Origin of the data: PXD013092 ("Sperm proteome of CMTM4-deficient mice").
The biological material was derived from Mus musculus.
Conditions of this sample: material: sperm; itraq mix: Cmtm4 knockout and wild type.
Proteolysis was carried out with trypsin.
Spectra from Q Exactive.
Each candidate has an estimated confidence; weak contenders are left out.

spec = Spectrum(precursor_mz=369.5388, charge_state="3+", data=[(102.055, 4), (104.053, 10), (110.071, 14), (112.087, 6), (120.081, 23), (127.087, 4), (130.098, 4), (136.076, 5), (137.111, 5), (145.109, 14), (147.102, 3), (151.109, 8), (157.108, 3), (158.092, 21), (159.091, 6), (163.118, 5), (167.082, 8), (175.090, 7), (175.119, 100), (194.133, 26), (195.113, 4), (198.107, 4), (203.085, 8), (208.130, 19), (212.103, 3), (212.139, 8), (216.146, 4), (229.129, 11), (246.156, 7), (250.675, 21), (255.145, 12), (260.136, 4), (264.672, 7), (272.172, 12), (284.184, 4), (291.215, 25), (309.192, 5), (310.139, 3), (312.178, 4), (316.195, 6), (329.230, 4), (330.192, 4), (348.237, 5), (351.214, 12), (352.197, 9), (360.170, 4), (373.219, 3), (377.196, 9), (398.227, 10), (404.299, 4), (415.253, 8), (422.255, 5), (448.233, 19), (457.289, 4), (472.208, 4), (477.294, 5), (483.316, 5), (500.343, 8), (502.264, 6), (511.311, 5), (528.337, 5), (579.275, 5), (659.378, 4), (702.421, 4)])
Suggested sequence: [+144.1021]-RNLMAMAR
ID confidence: confident
Alternative assignments: none
Modifications: an iTRAQ 4-plex tag on the N-terminus
Molecular formula: C42[13C]3H83N16[15N]O11S2
Precursor mass error: -2.2 ppm
Backbone bonds with an ion: 7 of 7
Protein's organism: Mus musculus
Observed mass: 1105.595 Da
Labelled peaks: 104.053 (Imm-M), 112.087 (Imm-R-NH3), 145.109 (tag ion), 151.109 (b_1^2), 157.108 (y_1-H2O), 158.092 (y_1-NH3), 175.090 (MA-CO internal), 175.119 (y_1), 203.085 (MA internal), 208.130 (b_2^2), 229.129 (y_2-NH3), 246.156 (y_2), 264.672 (b_3^2), 330.192 (b_4^2), 360.170 (y_3-NH3), 377.196 (y_3), 398.227 (b_2-NH3), 415.253 (b_2), 448.233 (y_4), 500.343 (a_3), 511.311 (b_3-NH3), 528.337 (b_3), 579.275 (y_5), 659.378 (b_4)